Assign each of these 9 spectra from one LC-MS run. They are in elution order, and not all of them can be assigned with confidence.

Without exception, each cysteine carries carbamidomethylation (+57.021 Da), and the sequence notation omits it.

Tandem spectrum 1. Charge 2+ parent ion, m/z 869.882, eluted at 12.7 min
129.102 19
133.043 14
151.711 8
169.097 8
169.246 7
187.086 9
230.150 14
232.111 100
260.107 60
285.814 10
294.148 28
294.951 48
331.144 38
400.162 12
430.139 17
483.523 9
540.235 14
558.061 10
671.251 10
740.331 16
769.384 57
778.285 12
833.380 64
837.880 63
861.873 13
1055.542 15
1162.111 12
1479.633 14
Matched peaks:
- 294.148: y2
- 833.380: y8
- 740.331: y14^2
- 260.107: b2
- 331.144: b3
- 778.285: b7
- 129.102: y1-H2O
- 230.150: y2-CH4SO
- 769.384: y8-CH4SO
- 1055.542: y11-CH4SO
- 133.043: a1
- 232.111: a2
- 837.880: p-CH4SO^2
Best match: CVACESAKPGANAEM[+15.9949]K (high, 90%)
Elemental formula: C68H115N21O26S3
Theoretical neutral mass: 1737.7484 Da

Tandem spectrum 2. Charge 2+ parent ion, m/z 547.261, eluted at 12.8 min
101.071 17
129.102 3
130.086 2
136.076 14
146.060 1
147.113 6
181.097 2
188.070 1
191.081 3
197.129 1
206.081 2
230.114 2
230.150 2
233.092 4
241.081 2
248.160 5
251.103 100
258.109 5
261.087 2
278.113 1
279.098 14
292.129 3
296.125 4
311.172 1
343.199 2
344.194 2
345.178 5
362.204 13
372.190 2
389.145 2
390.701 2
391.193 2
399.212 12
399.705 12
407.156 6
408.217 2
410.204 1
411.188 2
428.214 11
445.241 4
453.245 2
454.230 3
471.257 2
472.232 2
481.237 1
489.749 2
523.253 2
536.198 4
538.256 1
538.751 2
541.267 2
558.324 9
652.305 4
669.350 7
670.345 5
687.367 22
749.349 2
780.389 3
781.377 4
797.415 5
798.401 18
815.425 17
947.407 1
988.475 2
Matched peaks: no assignments
Best match: none found

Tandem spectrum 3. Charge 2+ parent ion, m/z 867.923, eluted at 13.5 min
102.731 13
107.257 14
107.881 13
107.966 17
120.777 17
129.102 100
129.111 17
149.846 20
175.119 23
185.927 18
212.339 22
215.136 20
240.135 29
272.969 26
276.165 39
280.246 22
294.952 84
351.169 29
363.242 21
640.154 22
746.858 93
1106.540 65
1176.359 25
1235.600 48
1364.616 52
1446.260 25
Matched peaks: no assignments
Best match: none found

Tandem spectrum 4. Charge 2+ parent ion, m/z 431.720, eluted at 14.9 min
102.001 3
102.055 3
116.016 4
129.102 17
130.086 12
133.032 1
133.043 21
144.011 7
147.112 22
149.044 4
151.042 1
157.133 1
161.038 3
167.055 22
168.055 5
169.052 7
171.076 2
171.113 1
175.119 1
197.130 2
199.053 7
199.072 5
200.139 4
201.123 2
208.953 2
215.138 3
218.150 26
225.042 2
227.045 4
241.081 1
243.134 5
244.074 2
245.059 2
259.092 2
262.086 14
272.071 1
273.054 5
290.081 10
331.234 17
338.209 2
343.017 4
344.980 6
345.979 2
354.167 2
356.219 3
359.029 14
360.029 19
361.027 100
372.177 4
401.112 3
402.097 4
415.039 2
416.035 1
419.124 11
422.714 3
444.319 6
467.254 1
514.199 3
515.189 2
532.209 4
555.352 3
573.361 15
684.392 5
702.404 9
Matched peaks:
- 147.112: y1
- 218.150: y2
- 331.234: y3
- 444.319: y4
- 573.361: y5
- 702.404: y6
- 290.081: b2
- 419.124: b3
- 532.209: b4
- 129.102: y1-H2O
- 130.086: y1-NH3
- 200.139: y2-H2O
- 201.123: y2-NH3
- 555.352: y5-H2O
- 684.392: y6-H2O
- 272.071: b2-H2O
- 401.112: b3-H2O
- 514.199: b4-H2O
- 133.043: a1
- 262.086: a2
- 422.714: p-H2O^2
- 338.209: int. EIL-H2O
- 354.167: int. EEI-H2O
- 356.219: int. EIL
- 372.177: int. EEI
- 102.055: imm. E
Best match: CEEILAK (very high, 98%)
Elemental formula: C36H63N9O13S
Theoretical neutral mass: 861.4266 Da

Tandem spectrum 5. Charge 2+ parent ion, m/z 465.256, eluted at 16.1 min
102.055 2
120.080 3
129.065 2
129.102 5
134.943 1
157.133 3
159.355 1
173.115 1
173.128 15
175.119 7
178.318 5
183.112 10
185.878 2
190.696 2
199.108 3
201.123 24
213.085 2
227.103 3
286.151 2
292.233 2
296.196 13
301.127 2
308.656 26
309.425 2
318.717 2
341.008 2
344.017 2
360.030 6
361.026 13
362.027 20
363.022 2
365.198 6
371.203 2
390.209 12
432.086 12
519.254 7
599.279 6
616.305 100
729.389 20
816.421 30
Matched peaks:
- 175.119: y1
- 390.209: y3
- 519.254: y4
- 616.305: y5
- 308.656: y5^2
- 729.389: y6
- 365.198: y6^2
- 816.421: y7
- 201.123: b2
- 286.151: y2-NH3
- 599.279: y5-NH3
- 183.112: b2-H2O
- 296.196: b3-H2O
- 173.128: a2
- 199.108: int. PE-CO
- 227.103: int. PE
- 102.055: imm. E
Best match: ISLPESQR (very high, 98%)
Elemental formula: C39H68N12O14
Theoretical neutral mass: 928.4978 Da

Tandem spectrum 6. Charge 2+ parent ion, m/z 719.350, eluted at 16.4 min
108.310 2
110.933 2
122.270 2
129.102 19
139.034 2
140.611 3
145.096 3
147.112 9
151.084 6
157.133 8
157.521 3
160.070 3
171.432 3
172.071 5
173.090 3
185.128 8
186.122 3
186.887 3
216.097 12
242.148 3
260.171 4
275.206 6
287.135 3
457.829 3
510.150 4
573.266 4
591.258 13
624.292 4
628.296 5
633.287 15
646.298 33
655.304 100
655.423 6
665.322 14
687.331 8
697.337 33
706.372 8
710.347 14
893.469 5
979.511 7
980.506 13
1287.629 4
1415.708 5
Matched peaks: no assignments
Best match: none found

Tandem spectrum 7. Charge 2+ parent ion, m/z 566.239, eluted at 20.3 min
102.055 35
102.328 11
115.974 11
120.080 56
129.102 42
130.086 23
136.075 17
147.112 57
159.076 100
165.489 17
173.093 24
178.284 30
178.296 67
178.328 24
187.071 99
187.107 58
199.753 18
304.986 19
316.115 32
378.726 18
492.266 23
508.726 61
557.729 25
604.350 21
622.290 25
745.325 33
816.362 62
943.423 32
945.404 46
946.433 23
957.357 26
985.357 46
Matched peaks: no assignments
Best match: none found

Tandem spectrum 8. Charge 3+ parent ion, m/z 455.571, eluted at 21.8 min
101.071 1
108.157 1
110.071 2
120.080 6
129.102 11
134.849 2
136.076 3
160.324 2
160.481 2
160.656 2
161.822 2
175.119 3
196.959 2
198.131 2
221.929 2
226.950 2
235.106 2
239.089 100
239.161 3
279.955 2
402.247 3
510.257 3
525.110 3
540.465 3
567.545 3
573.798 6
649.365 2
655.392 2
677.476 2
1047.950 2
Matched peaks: no assignments
Best match: no confident match

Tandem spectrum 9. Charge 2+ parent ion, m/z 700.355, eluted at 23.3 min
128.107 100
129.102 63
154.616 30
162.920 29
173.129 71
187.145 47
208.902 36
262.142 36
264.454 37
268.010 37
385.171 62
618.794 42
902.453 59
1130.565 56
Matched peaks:
- 1130.565: y10
- 385.171: b4
Best match: TPADRSRAEPGSR (low, 60%)

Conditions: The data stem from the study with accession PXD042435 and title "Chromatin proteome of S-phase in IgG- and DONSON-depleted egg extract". This sample is of Xenopus laevis origin. Sample details: material: egg extract replicating chromatin; fraction: band 04. Proteolysis was carried out with trypsin. MS/MS acquired on Orbitrap Fusion Lumos.